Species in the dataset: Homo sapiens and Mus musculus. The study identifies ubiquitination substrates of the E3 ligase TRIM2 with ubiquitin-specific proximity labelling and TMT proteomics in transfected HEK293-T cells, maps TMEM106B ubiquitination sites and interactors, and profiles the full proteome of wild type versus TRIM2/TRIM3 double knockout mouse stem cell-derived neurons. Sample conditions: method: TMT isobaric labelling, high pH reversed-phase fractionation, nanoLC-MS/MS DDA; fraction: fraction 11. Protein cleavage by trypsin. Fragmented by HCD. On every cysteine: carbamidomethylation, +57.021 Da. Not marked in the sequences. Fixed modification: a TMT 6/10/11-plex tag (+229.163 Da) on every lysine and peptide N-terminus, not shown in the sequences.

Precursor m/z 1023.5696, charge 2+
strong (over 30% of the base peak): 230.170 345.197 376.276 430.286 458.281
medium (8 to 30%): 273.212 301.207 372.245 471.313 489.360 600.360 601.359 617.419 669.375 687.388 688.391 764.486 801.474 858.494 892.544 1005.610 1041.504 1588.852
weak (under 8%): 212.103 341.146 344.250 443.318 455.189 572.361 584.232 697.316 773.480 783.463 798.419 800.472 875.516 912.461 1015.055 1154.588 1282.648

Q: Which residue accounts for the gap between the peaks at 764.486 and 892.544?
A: Subtraction gives 128.058, which matches the residue mass of glutamine (Q) (128.059).

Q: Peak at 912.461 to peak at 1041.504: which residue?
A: The observed gap, 129.043, agrees with the residue mass of glutamate (E), 129.043.

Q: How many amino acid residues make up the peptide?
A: 13 amino acid residues.

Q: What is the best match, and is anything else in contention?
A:
1) DIPNENELQFQIK (99%)

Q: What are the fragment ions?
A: 376.276 -> y1 +K, 489.360 -> y2 +I, 617.419 -> y3 +Q, 764.486 -> y4 +F, 892.544 -> y5 +Q, 1588.852 -> y11, 345.197 -> b1 +D, 458.281 -> b2 +I, 669.375 -> b4 +PN, 798.419 -> b5 +E, 912.461 -> b6 +N, 1041.504 -> b7 +E, 1154.588 -> b8 +L, 1282.648 -> b9 +Q, 875.516 -> y5-17, 430.286 -> a2, 1015.055 -> p-17^2, 212.103 -> PN internal, 341.146 -> PNE internal, 455.189 -> PNEN internal, 584.232 -> PNENE internal, 697.316 -> PNENEL internal, 230.170 -> whole tag

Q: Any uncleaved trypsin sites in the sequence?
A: Zero.

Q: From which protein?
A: AP-2 complex subunit beta (AP2B1, P63010, Homo sapiens), residues 843 to 855 (other genes whose proteins hold it: 1).

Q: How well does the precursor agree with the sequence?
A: The m/z should be 1023.5672 in theory, so the error is +2.3 ppm.

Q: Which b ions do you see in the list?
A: b1, b2, b4, b5, b6, b7, b8 and b9.